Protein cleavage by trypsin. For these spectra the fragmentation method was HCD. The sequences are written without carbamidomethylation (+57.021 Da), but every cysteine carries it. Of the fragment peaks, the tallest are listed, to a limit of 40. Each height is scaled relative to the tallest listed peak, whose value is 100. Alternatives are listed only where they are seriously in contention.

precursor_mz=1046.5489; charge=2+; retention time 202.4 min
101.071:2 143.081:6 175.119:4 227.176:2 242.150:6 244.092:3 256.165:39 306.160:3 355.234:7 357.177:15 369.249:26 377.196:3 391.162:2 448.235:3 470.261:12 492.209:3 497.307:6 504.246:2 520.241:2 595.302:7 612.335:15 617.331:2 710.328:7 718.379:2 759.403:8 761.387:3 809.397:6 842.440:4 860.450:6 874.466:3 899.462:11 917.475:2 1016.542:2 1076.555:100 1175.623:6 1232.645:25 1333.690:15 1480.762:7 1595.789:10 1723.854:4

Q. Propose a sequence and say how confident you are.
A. [Carbamyl]-VILQDFTGVPAVVDFAAMR
Posterior probability: 0.99

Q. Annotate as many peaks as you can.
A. 101.071 is imm(Q); 143.081 is b1; 175.119 is y1; 227.176 is int IL; 242.150 is int LQ; 244.092 is int QD; 256.165 is b2; 306.160 is y2; 355.234 is int ILQ; 357.177 is int LQD; 369.249 is b3; 377.196 is y3; 391.162 is int QDF; 448.235 is y4; 470.261 is int ILQD; 492.209 is int QDFT; 497.307 is b4; 504.246 is int LQDF; 595.302 is y5; 612.335 is b5; 710.328 is y6; 759.403 is b6; 809.397 is y7; 842.440 is b7-H2O; 860.450 is b7; 899.462 is b8-H2O; 917.475 is b8; 1016.542 is b9; 1076.555 is y10; 1175.623 is y11; 1232.645 is y12; 1333.690 is y13; 1480.762 is y14; 1595.789 is y15; 1723.854 is y16

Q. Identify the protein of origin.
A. Cytoplasmic aconitate hydratase (ACO1, P21399), residues 83 to 101.

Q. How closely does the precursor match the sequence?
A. Compared with the calculated m/z (1046.5484), the error amounts to +0.5 ppm.